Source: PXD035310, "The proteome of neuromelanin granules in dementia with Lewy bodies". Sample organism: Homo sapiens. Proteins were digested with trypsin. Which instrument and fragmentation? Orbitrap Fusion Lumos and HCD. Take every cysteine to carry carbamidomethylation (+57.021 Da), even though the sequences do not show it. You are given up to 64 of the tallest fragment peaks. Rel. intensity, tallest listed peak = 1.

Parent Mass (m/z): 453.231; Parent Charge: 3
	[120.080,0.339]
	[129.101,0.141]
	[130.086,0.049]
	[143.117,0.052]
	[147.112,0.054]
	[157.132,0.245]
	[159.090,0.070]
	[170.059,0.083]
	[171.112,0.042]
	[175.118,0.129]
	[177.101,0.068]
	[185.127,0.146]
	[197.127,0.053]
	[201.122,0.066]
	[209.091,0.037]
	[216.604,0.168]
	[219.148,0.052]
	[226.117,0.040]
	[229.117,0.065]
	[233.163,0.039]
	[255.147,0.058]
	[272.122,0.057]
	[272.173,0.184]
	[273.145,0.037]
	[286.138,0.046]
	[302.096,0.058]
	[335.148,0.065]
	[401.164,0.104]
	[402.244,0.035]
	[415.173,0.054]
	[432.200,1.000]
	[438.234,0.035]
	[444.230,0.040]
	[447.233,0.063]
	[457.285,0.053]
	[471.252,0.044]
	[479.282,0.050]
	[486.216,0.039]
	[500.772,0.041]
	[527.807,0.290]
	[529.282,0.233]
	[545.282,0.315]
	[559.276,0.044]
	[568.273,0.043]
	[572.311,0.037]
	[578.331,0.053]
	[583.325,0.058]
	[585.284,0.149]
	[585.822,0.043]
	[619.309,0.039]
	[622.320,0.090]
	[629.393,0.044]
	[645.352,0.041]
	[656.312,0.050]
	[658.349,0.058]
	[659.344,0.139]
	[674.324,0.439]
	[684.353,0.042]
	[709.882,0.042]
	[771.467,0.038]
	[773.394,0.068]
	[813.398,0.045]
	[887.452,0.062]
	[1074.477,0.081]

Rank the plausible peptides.
ALVGDEVELPCR
ID confidence: 0.99

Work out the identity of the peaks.
y1 at 175.12 | y2 at 335.15 | y3 at 432.20 | y3^2 at 216.60 | y4 at 545.28 | y4^2 at 273.15 | y5 at 674.32 | y6 at 773.39 | y9 at 1074.48 | b2 at 185.13 | b6 at 585.28 | b7 at 684.35 | b8 at 813.40 | y3-17 at 415.17 | y5-18 at 656.31 | b5-18 at 438.23 | a2 at 157.13 | internal EV-28 at 201.12 | internal EV at 229.12 | internal VGD at 272.12 | internal GDE at 302.10 | internal VGDE at 401.16

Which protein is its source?
Myelin-oligodendrocyte glycoprotein (MOG, Q16653), residues 43 to 54.

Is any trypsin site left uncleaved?
Zero missed sites.

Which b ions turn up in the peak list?
b2, b6, b7 and b8.